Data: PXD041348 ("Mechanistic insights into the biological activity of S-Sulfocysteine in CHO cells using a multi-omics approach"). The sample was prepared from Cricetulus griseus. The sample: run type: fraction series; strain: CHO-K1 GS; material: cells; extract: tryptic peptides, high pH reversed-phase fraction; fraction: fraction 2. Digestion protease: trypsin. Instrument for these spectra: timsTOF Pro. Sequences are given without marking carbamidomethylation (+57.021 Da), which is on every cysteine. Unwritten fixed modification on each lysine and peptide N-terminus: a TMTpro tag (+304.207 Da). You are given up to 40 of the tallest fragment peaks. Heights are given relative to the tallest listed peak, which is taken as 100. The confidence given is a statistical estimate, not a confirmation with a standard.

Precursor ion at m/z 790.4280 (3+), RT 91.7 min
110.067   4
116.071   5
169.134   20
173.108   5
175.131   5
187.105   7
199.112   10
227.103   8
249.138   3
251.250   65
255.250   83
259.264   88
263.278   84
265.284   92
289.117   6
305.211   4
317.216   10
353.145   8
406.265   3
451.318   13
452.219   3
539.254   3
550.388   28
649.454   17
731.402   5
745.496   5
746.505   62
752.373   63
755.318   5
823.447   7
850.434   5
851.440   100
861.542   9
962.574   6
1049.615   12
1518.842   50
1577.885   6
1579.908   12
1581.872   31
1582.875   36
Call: TSSGDVPEGSVSTDPVVK
Estimated confidence: 0.99
PTMs: only the fixed ones
Theoretical neutral mass: 2368.2619 Da
Mass error: +0.1 ppm
Bond coverage: 10 of 17
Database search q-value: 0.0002
Fragment annotation:
* 451.32 = y1
* 550.39 = y2
* 649.45 = y3
* 746.51 = y4
* 861.54 = y5
* 962.57 = y6
* 1049.62 = y7
* 1518.84 = y12
* 406.27 = b1
* 752.37 = b5
* 851.44 = b6
* 823.45 = a6
* 305.21 = intact tag